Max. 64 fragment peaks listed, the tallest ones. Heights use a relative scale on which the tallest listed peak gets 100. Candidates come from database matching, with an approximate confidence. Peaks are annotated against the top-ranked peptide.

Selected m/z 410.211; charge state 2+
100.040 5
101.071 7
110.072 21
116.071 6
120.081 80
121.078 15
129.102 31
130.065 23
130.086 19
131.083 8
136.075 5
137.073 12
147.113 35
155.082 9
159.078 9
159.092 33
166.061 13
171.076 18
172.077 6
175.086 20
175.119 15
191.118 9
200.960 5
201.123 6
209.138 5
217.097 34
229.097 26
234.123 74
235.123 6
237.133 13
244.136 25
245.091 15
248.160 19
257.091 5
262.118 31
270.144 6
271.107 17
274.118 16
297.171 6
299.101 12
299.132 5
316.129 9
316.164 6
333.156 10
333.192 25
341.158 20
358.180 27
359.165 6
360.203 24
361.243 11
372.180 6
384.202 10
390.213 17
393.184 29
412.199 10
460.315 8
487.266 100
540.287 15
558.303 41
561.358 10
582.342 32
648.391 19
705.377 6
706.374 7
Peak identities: [(147.113, "y1 +K"), (333.192, "y2 +W"), (390.213, "y3 +G"), (487.266, "y4 +P"), (244.136, "y4²⁺"), (558.303, "y5 +A"), (705.377, "y6 +F"), (262.118, "b2 +NF"), (333.156, "b3 +A"), (129.102, "y1-H2O"), (130.086, "y1-NH3"), (316.164, "y2-NH3"), (245.091, "b2-NH3"), (316.129, "b3-NH3"), (412.199, "b4-H2O"), (234.123, "a2"), (155.082, "internal-PG"), (341.158, "internal-PGW"), (120.081, "immonium F"), (159.092, "immonium W")]
Candidate sequences:
  NFAPGWK - very high
Modified residues: none | Theoretical neutral mass: 818.4075 Da | Intensity explained: 51% | From protein: Formate dehydrogenase, mitochondrial (LOC112293912, A0A7I4B448) | Protein's organism: Physcomitrium patens

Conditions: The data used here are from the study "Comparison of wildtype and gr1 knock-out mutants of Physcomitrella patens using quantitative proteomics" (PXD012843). Sample: Physcomitrium patens. Recorded for this sample: material: protonema; treatment: low light; mixed genotypes: wild type background (plastid roGFP2 sensor line) and gr1 knockout. Enzymatic digestion was performed using trypsin. Setup: Q Exactive, HCD.